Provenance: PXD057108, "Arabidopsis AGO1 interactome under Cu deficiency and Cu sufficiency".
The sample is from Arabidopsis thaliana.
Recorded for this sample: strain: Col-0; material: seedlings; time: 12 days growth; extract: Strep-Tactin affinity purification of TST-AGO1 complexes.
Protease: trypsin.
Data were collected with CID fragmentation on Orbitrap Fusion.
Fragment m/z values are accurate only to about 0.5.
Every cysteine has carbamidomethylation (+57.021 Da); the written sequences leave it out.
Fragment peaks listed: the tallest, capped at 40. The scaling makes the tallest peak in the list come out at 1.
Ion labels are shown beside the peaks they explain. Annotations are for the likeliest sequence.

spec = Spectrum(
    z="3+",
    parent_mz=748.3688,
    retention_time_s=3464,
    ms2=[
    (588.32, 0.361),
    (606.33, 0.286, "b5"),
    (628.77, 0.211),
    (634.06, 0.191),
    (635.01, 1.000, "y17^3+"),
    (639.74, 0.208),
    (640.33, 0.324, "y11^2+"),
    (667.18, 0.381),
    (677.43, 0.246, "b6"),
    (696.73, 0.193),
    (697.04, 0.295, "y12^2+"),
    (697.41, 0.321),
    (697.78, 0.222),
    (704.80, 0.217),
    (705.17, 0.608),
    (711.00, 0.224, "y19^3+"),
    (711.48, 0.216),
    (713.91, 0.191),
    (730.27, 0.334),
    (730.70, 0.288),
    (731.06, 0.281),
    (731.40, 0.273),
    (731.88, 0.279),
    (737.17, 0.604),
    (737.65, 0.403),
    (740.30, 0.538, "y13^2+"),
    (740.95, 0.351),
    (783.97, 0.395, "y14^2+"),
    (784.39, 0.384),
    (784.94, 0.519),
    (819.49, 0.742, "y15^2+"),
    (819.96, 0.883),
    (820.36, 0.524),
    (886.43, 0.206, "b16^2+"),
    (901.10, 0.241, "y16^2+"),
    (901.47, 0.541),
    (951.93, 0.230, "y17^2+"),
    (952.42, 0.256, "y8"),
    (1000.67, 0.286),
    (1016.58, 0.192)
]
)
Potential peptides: {"[Acetyl]-ALDTYASSNPNDVHEDVLLK": "fairly confident, 90%"}
Chemical formula: C97H151N25O36
Monoisotopic mass: 2242.0754 Da
Bond coverage: 10 of 19
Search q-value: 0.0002
Neutral mass: 2242.085 Da
Stretches of unproven order: L2-D3, P10-D12, V13-D16, V17-K20